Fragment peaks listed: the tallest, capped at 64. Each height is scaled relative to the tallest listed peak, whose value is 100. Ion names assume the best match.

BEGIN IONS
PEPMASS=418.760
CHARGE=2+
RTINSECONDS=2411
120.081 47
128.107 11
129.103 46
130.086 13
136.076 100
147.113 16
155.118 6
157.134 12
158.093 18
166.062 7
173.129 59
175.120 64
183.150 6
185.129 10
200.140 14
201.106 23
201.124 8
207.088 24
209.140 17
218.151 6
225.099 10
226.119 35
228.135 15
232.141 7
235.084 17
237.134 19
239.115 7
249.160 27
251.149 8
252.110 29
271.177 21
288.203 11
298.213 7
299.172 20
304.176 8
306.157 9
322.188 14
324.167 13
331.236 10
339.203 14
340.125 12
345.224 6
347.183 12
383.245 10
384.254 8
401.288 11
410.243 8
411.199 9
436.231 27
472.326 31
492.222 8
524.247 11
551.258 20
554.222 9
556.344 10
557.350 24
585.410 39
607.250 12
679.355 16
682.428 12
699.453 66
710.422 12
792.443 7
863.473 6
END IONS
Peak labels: y1 at 175.12, y2 at 288.20, y3 at 401.29, y4 at 472.33, y5 at 585.41, y6 at 699.45, b2 at 252.11, b4 at 436.23, y1-NH3 at 158.09, y2-NH3 at 271.18, y6-NH3 at 682.43, b2-NH3 at 235.08, b3-H2O at 347.18, prec-NH3²⁺ at 410.24, internal IAL at 298.21, internal NIA at 299.17
Potential peptides:
1) HNIALLR (0.99)
PTMs: none
Calculated monoisotopic mass: 835.5028 Da
Explained intensity: 33%
Backbone bonds with an ion: 6 of 6
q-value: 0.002
Specificity: one end was not made by the enzyme
Residues the ladder does not order: none

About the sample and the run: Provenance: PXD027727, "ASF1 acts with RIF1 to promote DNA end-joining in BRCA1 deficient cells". The sample is from Homo sapiens. Conditions of this sample: strain: HEK293T; material: cells; genotype: SFB tag knock-in at endogenous RIF1 N-terminus; treatment: bait: SFB-RIF1; extract: soluble fraction, tandem affinity purification. Digestion enzyme: trypsin. Acquisition: HCD on Q Exactive HF.